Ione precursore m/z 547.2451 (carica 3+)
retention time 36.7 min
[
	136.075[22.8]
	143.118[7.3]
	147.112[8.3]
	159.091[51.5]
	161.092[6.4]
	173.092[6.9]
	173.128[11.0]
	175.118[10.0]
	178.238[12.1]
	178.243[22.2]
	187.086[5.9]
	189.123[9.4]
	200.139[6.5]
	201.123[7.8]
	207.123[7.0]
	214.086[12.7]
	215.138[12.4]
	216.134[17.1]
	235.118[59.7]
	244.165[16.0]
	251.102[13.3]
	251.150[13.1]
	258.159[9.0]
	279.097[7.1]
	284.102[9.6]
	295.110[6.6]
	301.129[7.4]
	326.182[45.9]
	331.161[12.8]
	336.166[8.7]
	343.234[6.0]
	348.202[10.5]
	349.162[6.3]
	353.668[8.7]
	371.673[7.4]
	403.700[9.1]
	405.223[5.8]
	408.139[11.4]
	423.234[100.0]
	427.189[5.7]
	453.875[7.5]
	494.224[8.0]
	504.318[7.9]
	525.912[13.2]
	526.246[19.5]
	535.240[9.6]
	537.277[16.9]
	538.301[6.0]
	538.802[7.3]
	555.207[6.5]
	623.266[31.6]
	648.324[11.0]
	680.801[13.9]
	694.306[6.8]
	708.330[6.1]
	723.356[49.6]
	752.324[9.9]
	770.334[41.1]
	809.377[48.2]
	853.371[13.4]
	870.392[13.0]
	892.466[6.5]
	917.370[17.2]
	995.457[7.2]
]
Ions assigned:
ion	m/z
y2	189.123
y3	326.182
y4	423.234
y5	537.277
y6	723.356
y7	870.392
b2	216.134
b3	331.161
b4	494.224
b5	623.266
b6	770.334
b7	917.370
y4-H2O	405.223
y6-NH3++	353.668
y7-NH3	853.371
y7-NH3++	427.189
b6-H2O	752.324
parent-CH4SO+++	525.912
int. PH-CO	207.123
int. PH	235.118
int. DY-CO	251.102
int. HL	251.150
int. DY	279.097
int. FM(ox)	295.110
int. WN	301.129
int. PHL	348.202
int. NPH	349.162
int. DYE	408.139
int. WNPH	535.240
int. DYEF	555.207
imm(Y)	136.075
imm(W)	159.091
parent-CH4SO+++ iso1	526.246
Sequence: SKDYEFM(ox)WNPHLG
How sure: 99%
PTMs: oxidation on M7
Formula: C75H102N18O22S
Cleavages seen: 10 of 12
Protein: Creatine kinase B-type (CKB, P12277)
Species: Homo sapiens
Observed mass: 1638.713 Da
Specificity: one end was not made by the enzyme
Stretches of unproven order: S1-K2, L12-G13

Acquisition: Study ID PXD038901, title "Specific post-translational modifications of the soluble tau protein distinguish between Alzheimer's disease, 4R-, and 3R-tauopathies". Taxonomy: Homo sapiens. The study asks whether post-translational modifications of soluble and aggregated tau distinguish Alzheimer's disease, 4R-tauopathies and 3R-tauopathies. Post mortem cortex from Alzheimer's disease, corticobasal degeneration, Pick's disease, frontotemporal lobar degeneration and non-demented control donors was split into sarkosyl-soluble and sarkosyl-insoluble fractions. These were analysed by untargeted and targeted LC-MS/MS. Sample details: material: post mortem brain cortex. The proteins underwent trypsin digestion. Acquisition: HCD on Orbitrap Fusion Lumos.